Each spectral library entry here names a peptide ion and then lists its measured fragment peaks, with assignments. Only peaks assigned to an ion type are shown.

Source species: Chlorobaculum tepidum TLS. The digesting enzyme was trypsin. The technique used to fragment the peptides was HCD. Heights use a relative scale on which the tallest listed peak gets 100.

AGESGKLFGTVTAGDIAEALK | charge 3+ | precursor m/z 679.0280
183.1127|6% "internal TV-H2O", 187.0706|7% "internal GE", 201.1229|6% "internal TV", 217.0819|8% "internal ES", 258.1081|18% "b3", 260.1969|11% "y2"
272.1239|15% "internal AEA", 273.1563|8% "internal SGK", 274.1038|5% "internal GES", 286.1394|9% "internal GDI", 331.2335|18% "y3", 345.1403|12% "b4"
357.1772|12% "internal AGDI", 442.2677|6% "y4-H2O", 460.2760|19% "y4", 465.7380|10% "b10-H2O 2+", 530.2572|11% "b6", 531.3136|29% "y5"
565.7959|6% "b12-H2O 2+", 574.8021|15% "b12 2+", 625.3249|7% "b7-H2O", 643.3401|21% "b7", 644.3987|18% "y6", 759.4236|20% "y7"
790.4095|17% "b8", 816.4459|100% "y8", 847.4352|11% "b9", 887.4824|62% "y9", 920.4795|7% "a10", 930.4677|45% "b10-H2O"
948.4787|46% "b10", 988.5304|64% "y10", 1029.5369|12% "b11-H2O", 1047.5450|9% "b11", 1048.5502|9% "b11 isotope", 1130.5864|8% "b12-H2O"
Est. probability: 0.99

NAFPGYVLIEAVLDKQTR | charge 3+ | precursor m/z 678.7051
186.0869|61% "b2", 213.1593|5% "internal VL", 217.1335|6% "internal FP-CO", 235.1436|6% "internal YV-CO", 245.1282|6% "internal FP", 263.1387|7% "internal YV"
315.1450|20% "b3-H2O", 316.1288|22% "b3-NH3", 318.1446|64% "internal PGY", 320.1603|11% "internal GYV", 333.1555|71% "b3", 376.2241|6% "internal YVL"
404.2262|7% "y3", 417.2130|46% "internal PGYV", 433.2447|9% "internal GYVL", 530.2967|49% "y9 2+", 532.3199|48% "y4", 567.9886|16% "y15 3+"
586.8367|7% "y10 2+", 643.3782|25% "y11 2+", 647.3466|19% "y5", 692.9106|9% "y12 2+", 760.4304|34% "y6", 802.9525|16% "y14 2+"
851.4799|55% "y15 2+", 859.4987|31% "y7", 925.0138|12% "y16 2+", 930.5364|49% "y8", 1041.5669|8% "y9-H2O", 1059.5782|100% "y9"
1172.6626|72% "y10", 1285.7474|66% "y11", 1384.8145|19% "y12", 1604.9020|8% "y14"
Est. probability: 0.99

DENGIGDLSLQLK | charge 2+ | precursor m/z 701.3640
201.1230|4% "internal LS", 217.0816|25% "a2", 242.1496|15% "internal LQ", 245.0765|28% "b2", 260.1965|18% "y2", 285.1559|8% "internal NGI"
286.1394|5% "internal IGD", 329.1815|4% "internal SLQ", 359.1201|7% "b3", 370.2445|8% "y3-H2O", 371.2285|9% "y3-NH3", 388.2554|11% "y3"
398.1304|5% "b4-H2O", 416.1411|36% "b4", 442.2663|5% "internal LSLQ", 501.3393|7% "y4", 588.3720|15% "y5", 816.4818|9% "y7"
855.4915|4% "y8-H2O", 873.5035|100% "y8", 986.5887|11% "y9", 1043.6105|17% "y10", 1157.6533|6% "y11"
Est. probability: 0.99